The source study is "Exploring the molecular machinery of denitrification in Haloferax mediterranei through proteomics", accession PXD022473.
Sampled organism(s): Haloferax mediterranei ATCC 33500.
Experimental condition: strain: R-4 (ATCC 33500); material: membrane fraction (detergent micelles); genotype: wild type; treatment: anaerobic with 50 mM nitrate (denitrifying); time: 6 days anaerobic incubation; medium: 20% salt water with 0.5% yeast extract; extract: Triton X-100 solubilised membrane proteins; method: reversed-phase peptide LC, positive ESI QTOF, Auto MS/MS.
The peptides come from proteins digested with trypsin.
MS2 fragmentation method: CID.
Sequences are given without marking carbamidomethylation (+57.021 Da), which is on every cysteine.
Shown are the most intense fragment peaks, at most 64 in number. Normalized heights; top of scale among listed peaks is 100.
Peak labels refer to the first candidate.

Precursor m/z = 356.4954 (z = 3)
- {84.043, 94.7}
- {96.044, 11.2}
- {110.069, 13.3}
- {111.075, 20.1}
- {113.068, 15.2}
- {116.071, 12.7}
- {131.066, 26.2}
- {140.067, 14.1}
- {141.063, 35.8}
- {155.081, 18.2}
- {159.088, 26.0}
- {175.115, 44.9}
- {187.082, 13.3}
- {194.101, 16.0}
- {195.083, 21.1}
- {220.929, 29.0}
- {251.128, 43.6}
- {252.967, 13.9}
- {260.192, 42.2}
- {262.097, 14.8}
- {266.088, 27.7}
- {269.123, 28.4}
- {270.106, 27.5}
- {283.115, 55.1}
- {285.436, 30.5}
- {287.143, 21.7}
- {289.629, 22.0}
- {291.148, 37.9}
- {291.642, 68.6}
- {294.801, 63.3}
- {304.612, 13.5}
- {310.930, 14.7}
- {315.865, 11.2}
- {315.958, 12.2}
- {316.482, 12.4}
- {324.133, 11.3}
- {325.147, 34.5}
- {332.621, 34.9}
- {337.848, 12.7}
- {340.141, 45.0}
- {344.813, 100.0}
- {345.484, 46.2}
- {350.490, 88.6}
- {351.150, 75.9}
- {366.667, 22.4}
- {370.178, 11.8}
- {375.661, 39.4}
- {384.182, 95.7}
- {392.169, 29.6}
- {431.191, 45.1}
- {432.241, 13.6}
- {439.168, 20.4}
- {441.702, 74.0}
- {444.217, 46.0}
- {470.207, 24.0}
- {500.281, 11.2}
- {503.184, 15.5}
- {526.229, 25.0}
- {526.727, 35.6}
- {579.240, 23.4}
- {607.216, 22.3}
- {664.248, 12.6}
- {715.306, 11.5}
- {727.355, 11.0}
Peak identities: 194.101 (y3^2+ +PDR) | 444.217 (y4 +G) | 291.148 (y5^2+ +H) | 384.182 (y6^2+ +W) | 441.702 (y7^2+ +D) | 294.801 (y7^3+) | 470.207 (y8^2+ +G) | 370.178 (y3-NH3) | 607.216 (b5-NH3) | 664.248 (b6-NH3) | 350.490 (parent-H2O^3+) | 270.106 (internal GPD) | 84.043 (immonium Q-NH3) | 110.069 (immonium H)
Peptide: QGDWHGPDR [99%]
Modifications: none | Elemental formula: C45H62N16O15 | Calculated monoisotopic mass: 1066.4581 Da | Matched intensity: 31% | Bonds covered: 6 of 8 | From protein: Uncharacterized protein (HFX_0661, I3R2C5) | Protein positions: 33-41 | Taxon: Haloferax mediterranei | Measured neutral mass: 1066.464 Da